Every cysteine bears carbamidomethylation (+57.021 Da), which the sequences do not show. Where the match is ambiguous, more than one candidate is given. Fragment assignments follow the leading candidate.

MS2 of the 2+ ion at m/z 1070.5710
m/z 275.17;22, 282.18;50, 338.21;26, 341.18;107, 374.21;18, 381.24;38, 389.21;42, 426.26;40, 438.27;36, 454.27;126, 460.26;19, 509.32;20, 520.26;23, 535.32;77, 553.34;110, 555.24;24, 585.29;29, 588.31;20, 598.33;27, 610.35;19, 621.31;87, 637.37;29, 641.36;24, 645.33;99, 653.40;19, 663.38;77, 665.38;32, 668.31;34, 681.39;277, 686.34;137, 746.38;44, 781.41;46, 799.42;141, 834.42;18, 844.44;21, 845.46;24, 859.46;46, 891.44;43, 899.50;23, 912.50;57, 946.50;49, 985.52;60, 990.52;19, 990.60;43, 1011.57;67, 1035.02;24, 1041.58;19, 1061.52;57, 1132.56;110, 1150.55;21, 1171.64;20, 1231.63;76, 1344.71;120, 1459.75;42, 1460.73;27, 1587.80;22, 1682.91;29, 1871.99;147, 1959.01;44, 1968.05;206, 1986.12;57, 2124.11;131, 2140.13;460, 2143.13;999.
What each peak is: y3 at 275.17; y5 at 389.21; y6 at 520.26; y7 at 621.31; y9 at 834.42; y10 at 891.44; y11 at 990.52; y12 at 1150.55; y15 at 1459.75; y17 at 1587.80; y21 at 1968.05; b4 at 341.18; b5 at 454.27; b6 at 553.34; b7 at 610.35; b8 at 681.39; b11 at 990.60; b6-H2O at 535.32; b8-H2O at 663.38; a8 at 653.40; precursor at 2140.13; int PAI at 282.18; int PAIVG at 438.27
Suggested sequence: ATPAIVGAPVICVGNVTMGGAGK (99%)
Mods: only the fixed ones
Elemental formula: C92H158N26O28S2
Precursor error: +4.4 ppm
Explained intensity: 39%
Cleavages seen: 14 of 22
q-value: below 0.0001
Protein's organism: Caulobacter vibrioides
Measured neutral mass: 2139.127 Da
Residues whose order the peaks leave open: A1-T2, P3-A4, P9-I11, N15-V16, A21-K23

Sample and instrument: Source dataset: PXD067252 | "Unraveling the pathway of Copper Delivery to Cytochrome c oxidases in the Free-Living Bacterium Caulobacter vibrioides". The material is from Caulobacter vibrioides NA1000. Recorded for this sample: strain: NA1000; material: whole cells. The enzyme used for digestion was trypsin. MS/MS acquired on timsTOF Pro.